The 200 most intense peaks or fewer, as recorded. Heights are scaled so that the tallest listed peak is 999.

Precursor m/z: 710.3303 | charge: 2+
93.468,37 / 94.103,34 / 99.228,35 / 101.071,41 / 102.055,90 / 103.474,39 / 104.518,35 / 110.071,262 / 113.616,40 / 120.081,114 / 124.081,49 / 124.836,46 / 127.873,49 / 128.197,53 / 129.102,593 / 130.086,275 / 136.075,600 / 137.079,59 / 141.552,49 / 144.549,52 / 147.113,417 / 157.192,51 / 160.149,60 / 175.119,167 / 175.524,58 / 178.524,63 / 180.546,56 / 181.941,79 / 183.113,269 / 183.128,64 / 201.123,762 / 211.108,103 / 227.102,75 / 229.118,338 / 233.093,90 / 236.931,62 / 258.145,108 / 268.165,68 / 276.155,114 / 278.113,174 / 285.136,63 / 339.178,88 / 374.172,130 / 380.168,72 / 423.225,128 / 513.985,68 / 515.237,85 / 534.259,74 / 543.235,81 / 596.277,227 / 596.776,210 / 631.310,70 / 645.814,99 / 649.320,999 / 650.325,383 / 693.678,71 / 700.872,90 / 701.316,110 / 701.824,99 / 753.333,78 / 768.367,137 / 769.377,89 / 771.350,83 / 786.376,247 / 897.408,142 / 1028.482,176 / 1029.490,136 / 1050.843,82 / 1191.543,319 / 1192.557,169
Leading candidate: EVYNQHPEFEK
Conf.: firm
PTMs: none
Calculated monoisotopic mass: 1418.6466 Da
Precursor mass error: -0.4 ppm
Explained intensity: 76%
Bonds covered: 8 of 10
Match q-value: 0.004
Observed mass: 1418.646 Da
Stretches of unproven order: N4-Q5, P7-E8
Peak identities: 649.320 [y5], 201.123 [a2], 136.075 [imm. Y], 129.102 [y1-H2O], 147.113 [y1], 650.325 [y5 13C], 229.118 [b2], 1191.543 [y9], 130.086 [y1-NH3], 110.071 [imm. H], 786.376 [y6], 596.277 [y9(2+)], 596.776 [y9(2+) 13C], 1028.482 [y8], 278.113 [internal-YN], 897.408 [y7-NH3], 768.367 [y6-H2O], 1029.490 [y8 13C], 374.172 [b3-H2O], 423.225 [y3], 120.081 [imm. F], 276.155 [y2], 258.145 [y2-H2O], 211.108 [b2-H2O], 645.814 [y10(2+)], 102.055 [a1], 769.377 [y6-H2O 13C], 771.350 [b6], 543.235 [internal-YNQH], 753.333 [b6-H2O], 227.102 [internal-PE], 534.259 [y4-H2O], 380.168 [internal-NQH], 631.310 [y5-H2O], 137.079 [imm. Y 13C], 101.071 [imm. Q]

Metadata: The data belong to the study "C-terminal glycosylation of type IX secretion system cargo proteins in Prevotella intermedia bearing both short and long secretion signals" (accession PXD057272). The sample was obtained from Prevotella intermedia ATCC 25611 = DSM 20706. enzyme=trypsin. Spectra were acquired on Orbitrap Fusion Lumos.